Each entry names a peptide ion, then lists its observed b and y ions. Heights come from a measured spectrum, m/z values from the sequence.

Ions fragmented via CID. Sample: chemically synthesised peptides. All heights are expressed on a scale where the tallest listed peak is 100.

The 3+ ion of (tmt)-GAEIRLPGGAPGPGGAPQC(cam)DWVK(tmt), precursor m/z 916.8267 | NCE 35
287.192|2 = b1; 331.215|2 = y3++; 358.229|5 = b2;
376.276|42 = y1; 378.732|5 = b5++; 435.274|2 = b6++;
468.744|2 = y5++; 475.344|10 = y2; 483.800|5 = b7++;
487.271|17 = b3; 512.311|3 = b8++; 540.822|3 = b9++;
576.340|12 = b10++; 581.300|12 = y7++; 600.355|7 = b4;
624.867|5 = b11++; 645.329|2 = y9++; 653.377|12 = b12++;
661.423|55 = y3; 701.904|18 = b13++; 722.366|12 = y11++;
730.415|8 = b14++; 750.877|5 = y12++; 756.457|7 = b5;
758.925|18 = b15++; 776.450|5 = y4; 794.444|42 = b16++;
799.403|25 = y13++; 834.922|13 = y14++; 842.970|13 = b17++;
863.433|67 = y15++; 869.541|18 = b6; 891.943|28 = y16++;
936.481|10 = y5; 940.470|8 = y17++; 987.015|3 = b19++;
997.012|7 = y18++; 1023.615|3 = b8; 1044.528|100 = b20++;
1064.540|10 = y6; 1075.062|5 = y19++; 1080.636|8 = b9;
1131.604|20 = y20++; 1137.568|18 = b21++; 1151.673|30 = b10;
1161.592|60 = y7; 1187.102|25 = b22++; 1196.126|12 = y21++;
1232.630|2 = y8; 1289.651|7 = y9; 1305.748|8 = b12;
1346.672|8 = y10; 1402.800|7 = b13; 1443.725|7 = y11;
1500.747|3 = y12; 1516.843|5 = b15; 1587.880|15 = b16;
1597.799|5 = y13; 1684.933|2 = b17; 1879.932|3 = y17

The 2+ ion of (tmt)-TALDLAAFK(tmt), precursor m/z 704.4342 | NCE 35
331.218|10 = b1; 376.276|20 = y1; 402.255|16 = b2;
515.339|17 = b3; 523.344|28 = y2; 594.381|33 = y3;
630.366|100 = b4; 665.418|29 = y4; 743.450|22 = b5;
778.502|79 = y5; 814.487|30 = b6; 885.524|24 = b7;
893.529|23 = y6; 1006.613|14 = y7; 1032.593|11 = b8;
1077.651|15 = y8

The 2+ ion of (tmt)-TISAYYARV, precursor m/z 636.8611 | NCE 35
331.218|21 = b1; 444.302|14 = b2; 531.334|14 = b3;
578.322|100 = b8++; 602.371|21 = b4; 671.351|7 = y5;
742.388|7 = y6; 765.434|57 = b5; 829.420|36 = y7;
928.498|29 = b6; 942.504|29 = y8; 999.535|21 = b7

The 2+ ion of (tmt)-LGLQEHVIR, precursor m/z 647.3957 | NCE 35
288.203|11 = y2; 343.254|32 = b1; 387.271|11 = y3;
400.276|16 = b2; 447.761|7 = y7++; 454.264|88 = b6++;
476.272|3 = y8++; 503.798|74 = b7++; 513.360|35 = b3;
524.330|100 = y4; 560.340|30 = b8++; 641.418|25 = b4;
653.373|4 = y5; 770.461|95 = b5; 781.432|19 = y6;
894.516|20 = y7; 907.520|26 = b6; 951.537|74 = y8;
1006.588|37 = b7; 1119.672|78 = b8